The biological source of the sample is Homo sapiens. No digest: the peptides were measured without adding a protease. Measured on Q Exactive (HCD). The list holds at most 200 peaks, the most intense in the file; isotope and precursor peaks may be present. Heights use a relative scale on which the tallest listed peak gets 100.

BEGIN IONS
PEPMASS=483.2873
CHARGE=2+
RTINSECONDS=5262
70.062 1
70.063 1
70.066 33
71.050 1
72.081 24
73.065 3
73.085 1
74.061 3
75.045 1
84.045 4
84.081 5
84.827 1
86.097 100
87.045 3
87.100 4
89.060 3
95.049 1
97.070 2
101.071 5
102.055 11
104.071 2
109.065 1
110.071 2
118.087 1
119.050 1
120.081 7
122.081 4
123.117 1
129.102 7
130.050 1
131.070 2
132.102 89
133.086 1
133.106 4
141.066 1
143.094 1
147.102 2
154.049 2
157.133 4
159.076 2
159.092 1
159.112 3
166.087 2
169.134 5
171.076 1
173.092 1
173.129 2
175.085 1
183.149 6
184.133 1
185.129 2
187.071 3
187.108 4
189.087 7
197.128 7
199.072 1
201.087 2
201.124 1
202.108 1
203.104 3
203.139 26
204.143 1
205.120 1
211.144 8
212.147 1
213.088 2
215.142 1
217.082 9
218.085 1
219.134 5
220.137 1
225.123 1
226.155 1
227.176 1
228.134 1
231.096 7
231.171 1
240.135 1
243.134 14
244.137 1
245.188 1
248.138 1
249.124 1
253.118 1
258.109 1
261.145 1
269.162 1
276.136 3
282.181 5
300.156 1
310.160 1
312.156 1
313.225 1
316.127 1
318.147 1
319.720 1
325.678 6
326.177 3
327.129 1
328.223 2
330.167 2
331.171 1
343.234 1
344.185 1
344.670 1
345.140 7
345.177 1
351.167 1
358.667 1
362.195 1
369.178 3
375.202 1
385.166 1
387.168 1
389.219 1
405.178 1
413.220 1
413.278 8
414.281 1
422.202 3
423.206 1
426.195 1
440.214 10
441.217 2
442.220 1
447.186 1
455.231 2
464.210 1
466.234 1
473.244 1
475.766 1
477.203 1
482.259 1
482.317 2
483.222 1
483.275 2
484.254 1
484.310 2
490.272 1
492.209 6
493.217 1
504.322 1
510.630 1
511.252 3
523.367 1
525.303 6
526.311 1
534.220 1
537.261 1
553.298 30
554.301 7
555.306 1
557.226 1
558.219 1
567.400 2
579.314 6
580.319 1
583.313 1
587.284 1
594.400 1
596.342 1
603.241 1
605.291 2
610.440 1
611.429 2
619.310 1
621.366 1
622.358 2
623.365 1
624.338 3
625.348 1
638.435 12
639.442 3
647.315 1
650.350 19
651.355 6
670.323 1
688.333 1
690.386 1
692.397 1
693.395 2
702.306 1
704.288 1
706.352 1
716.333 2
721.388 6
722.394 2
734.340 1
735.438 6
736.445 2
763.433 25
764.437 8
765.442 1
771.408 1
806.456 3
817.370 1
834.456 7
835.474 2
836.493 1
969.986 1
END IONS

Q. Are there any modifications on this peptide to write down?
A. The answer is yes: cyclisation to pyroglutamate on the N-terminus.

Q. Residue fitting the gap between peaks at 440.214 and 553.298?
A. The gap is 113.084, which matches leucine or isoleucine (L/I), residue mass 113.084.

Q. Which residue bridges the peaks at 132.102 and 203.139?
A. The gap amounts to 71.037; the matching residue is alanine (A) at residue mass 71.037.

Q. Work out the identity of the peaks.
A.
imm(L/I) 86.097
y1 132.102
imm(P) 70.066
b5 553.298
y2 203.139
b7 763.433
b6 650.350
imm(E) 102.055
b4 440.214
b7 isotope 764.437
internal IP 211.144
y4 413.278
b5 isotope 554.301
a7 735.438
a5 525.303
internal IP-CO 183.149
b6 isotope 651.355
b6 2+ 325.678
internal AIP 282.181
imm(Q) 101.071
imm(K-NH3) 84.081
a1 84.045
imm(L/I) isotope 87.100
y1 isotope 133.106
b4-H2O 422.202
b6 2+ isotope 326.177
b3 369.178
a6 622.358
y2-H2O 185.129
a7 isotope 736.445
a2 213.088
b4 isotope 441.217
y2 isotope 204.143
b5 2nd isotope 555.306
b7 2nd isotope 765.442
y4 isotope 414.281
internal IP isotope 212.147
internal KAI 313.225
a5 isotope 526.311
b4-H2O isotope 423.206
a6 isotope 623.365
b3-H2O 351.167
b4 2nd isotope 442.220

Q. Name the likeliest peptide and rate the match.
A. (pyro)-QEKAIPLAL
Estimated confidence: 0.99
Lower-ranked matches: nothing close

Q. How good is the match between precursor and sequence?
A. The calculated m/z is 483.2869, so the error is +0.7 ppm.

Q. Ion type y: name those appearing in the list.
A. y1, y2 and y4.

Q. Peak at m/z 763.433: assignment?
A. Ion b7 is the peak at m/z 763.433: the first 7 residues (QEKAIPL), charge 1+.

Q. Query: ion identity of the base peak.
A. m/z 86.097: imm(L/I), the immonium ion of leucine or isoleucine.